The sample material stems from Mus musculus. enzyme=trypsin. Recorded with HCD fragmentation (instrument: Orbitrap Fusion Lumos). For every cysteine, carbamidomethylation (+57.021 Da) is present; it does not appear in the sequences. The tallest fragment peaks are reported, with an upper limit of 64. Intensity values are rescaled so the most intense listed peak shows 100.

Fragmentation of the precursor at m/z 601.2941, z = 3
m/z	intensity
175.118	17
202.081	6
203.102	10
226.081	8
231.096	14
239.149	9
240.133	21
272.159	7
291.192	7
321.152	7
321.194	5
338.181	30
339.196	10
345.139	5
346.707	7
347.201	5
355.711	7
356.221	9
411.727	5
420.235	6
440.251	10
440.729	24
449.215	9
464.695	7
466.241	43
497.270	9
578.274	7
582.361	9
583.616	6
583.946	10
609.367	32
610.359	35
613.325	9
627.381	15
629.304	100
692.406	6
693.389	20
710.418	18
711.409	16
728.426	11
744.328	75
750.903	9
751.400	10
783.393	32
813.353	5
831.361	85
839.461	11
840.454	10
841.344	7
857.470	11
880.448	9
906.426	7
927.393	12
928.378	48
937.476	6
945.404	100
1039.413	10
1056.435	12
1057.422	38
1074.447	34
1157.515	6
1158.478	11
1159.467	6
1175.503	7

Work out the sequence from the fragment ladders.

Precursor m/z 601.2941 at 3+ works out to 1800.860 Da neutral mass.

The y-ion series, read from the C-terminus, with a start of 19.018 (water plus a proton):
y1 175.118: +156.100 = R
y2 338.181: +163.063 = Y
y3 466.241: +128.060 = Q
y4 629.304: +163.063 = Y
y5 744.328: +115.024 = D
y6 831.361: +87.033 = S
y7 945.404: +114.043 = N
y8 1074.447: +129.043 = E
y9 1175.503: +101.056 = T
Remainder from the last y ion to MH+: 626.36 = a gap (residues unknown)

The b ladder begins at 1.007 (a proton) and is read from the N-terminus:
b ion 627.381: +626.374 = a gap (residues unknown)
b ion 728.426: +101.045 = T
b ion 857.470: +129.044 = E

What the steps support is <626.374>TENSDYQYR; they leave the rest open.

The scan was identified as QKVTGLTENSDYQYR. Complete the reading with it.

QKVTGL accounts for the 626.374 gap (calc. 626.375).
Whole peptide: calculated 1800.864 Da, measured 1800.860.

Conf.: 99%
What each peak is:
175.118 y1
202.081 int(NS)
203.102 int(TE-CO)
231.096 int(TE)
239.149 b2-H2O
240.133 b2-NH3
272.159 int(TGL)
321.152 y2-NH3
338.181 y2
345.139 int(TEN)
355.711 b7-H2O 2+
420.235 b8-H2O 2+
440.251 b4-NH3
449.215 y3-NH3
464.695 y7-NH3 2+
466.241 y3
497.270 b5-NH3
609.367 b6-H2O
610.359 b6-NH3
627.381 b6
629.304 y4
710.418 b7-H2O
711.409 b7-NH3
728.426 b7
744.328 y5
813.353 y6-H2O
831.361 y6
839.461 b8-H2O
840.454 b8-NH3
857.470 b8
927.393 y7-H2O
928.378 y7-NH3
945.404 y7
1056.435 y8-H2O
1057.422 y8-NH3
1074.447 y8
1158.478 y9-NH3
1175.503 y9